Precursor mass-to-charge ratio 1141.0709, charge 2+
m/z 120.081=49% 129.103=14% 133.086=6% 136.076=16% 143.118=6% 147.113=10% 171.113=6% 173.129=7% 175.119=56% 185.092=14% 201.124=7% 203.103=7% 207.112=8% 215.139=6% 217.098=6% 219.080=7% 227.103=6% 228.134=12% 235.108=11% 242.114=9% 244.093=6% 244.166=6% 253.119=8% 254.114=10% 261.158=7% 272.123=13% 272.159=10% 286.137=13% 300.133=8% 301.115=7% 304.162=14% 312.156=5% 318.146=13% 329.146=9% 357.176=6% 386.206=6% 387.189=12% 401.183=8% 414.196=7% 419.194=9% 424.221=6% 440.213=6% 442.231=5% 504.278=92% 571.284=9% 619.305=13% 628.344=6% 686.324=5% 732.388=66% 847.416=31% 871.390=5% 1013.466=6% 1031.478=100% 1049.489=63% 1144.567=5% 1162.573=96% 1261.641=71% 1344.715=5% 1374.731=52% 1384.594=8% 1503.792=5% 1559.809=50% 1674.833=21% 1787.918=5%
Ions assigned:
y1	175.119
y2	304.162
y4	504.278
y5	619.305
y6	732.388
y7	847.416
y8	1049.489
y9	1162.573
y10	1261.641
y11	1374.731
y13	1559.809
y14	1674.833
y15	1787.918
b2	235.108
y8-H2O	1031.478
y9-H2O	1144.567
b2-H2O	217.098
b3-H2O	318.146
b4-H2O	419.194
a2	207.112
GL-CO internal	143.118
GL internal	171.113
SL-CO internal	173.129
TT-H2O internal	185.092
SL internal	201.124
TT internal	203.103
TGL internal	272.159
GLD internal	286.137
DGQ internal	301.115
TGLD internal	387.189
LDGQ internal	414.196
imm F	120.081
Leading candidate: FSTTGLDGQLVIW[Oxidation]DLDSLER, probable, 90%
Mods: oxidation on W13 | Elemental formula: C101H157N25O35 | Theoretical neutral mass: 2280.1274 Da | Error: -0.1 ppm | Bonds covered: 14 of 19 | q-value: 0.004 | Precursor neutral mass: 2280.127 Da

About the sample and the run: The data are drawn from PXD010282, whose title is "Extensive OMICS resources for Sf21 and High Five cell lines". The study covers Spodoptera frugiperda and Trichoplusia ni. Sample conditions: strain: Sf21; material: cells; extract: tryptic peptides, high pH reversed-phase prefractionated; method: MaxQuant Andromeda peak list, HCD FTMS. The protease here was trypsin. The software merged each recognised isotope cluster into one peak at charge 1.